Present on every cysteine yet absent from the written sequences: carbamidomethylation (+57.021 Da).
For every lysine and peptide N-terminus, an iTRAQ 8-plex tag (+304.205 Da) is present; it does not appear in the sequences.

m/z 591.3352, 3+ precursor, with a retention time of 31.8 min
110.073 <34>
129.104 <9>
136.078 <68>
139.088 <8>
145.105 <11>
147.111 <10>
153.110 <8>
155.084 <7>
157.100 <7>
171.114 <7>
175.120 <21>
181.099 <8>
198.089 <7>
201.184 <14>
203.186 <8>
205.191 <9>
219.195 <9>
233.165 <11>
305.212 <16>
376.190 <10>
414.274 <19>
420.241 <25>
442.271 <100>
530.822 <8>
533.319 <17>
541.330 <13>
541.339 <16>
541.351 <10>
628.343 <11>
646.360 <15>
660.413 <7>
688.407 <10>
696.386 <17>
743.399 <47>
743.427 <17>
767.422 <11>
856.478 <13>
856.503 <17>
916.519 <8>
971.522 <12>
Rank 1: HVFIDLPTLQER
Estimated probability: 0.99
Theoretical neutral mass: 1770.9935 Da; Matched intensity: 53%; Bonds covered: 8 of 11; Organism: Felis catus; Stretches of unproven order: T8-E11
Ion assignments:
y1: 175.120
y5: 646.360
y6: 743.399
y7: 856.478
y8: 971.522
b1: 442.271
b2: 541.339
b3: 688.407
b5: 916.519
y5-H2O: 628.343
y7-NH3++: 420.241
a1: 414.274
a3: 660.413
immonium H: 110.073
intact tag: 305.212

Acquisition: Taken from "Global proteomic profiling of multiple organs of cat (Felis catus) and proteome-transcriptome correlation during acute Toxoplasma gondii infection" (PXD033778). Source organism: Felis catus. Recorded for this sample: time: 7 days post-infection. Proteins were cut into peptides with trypsin. Recorded on TripleTOF 5600.